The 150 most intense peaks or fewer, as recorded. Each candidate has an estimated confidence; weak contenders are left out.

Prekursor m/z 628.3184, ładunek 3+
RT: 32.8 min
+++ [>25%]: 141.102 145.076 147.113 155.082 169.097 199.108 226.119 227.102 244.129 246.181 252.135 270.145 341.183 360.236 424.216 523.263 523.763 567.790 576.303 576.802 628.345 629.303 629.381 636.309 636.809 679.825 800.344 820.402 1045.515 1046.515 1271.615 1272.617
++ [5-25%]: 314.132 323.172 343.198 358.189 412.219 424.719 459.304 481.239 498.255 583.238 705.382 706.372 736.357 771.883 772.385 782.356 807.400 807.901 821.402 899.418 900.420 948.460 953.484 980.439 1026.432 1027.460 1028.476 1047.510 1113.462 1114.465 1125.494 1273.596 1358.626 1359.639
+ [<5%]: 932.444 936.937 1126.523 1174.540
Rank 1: APTAALSPEPQDSKEDVK [0.99]
Monoisotopic mass: 1881.9320 Da | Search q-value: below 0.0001
Fragment ions: 141.102 = a2 | 147.113 = y1 | 169.097 = b2 | 199.108 = internal-PT | 226.119 = internal-PQ | 227.102 = internal-PE | 244.129 = internal-TAA | 246.181 = y2 | 252.135 = b3-H2O | 270.145 = b3 | 314.132 = internal-SPE | 323.172 = b4-H2O | 341.183 = b4 | 343.198 = y3-H2O | 412.219 = b5 | 523.263 = y9²⁺ | 523.763 = y9²⁺+i | 636.309 = y11²⁺ | 636.809 = y11²⁺+i | 679.825 = y12²⁺ | 705.382 = y6 | 736.357 = y13²⁺ | 771.883 = y14²⁺ | 772.385 = y14²⁺+i | 807.400 = y15²⁺ | 807.901 = y15²⁺+i | 820.402 = y7 | 821.402 = y7+i | 948.460 = y8 | 1028.476 = y9-NH3 | 1045.515 = y9 | 1046.515 = y9+i | 1047.510 = y9+2i | 1174.540 = y10 | 1271.615 = y11 | 1272.617 = y11+i | 1358.626 = y12 | 1359.639 = y12+i

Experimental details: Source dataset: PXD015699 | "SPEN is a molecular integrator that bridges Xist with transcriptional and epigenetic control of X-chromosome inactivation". Taxon: Mus musculus. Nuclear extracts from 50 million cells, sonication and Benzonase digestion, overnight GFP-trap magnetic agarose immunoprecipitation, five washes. Recorded for this sample: material: nuclear extract; extract: GFP-trap immunoprecipitate. Proteolysis was carried out with trypsin. The measurements used Q Exactive HF-X as the mass spectrometer and HCD for fragmentation.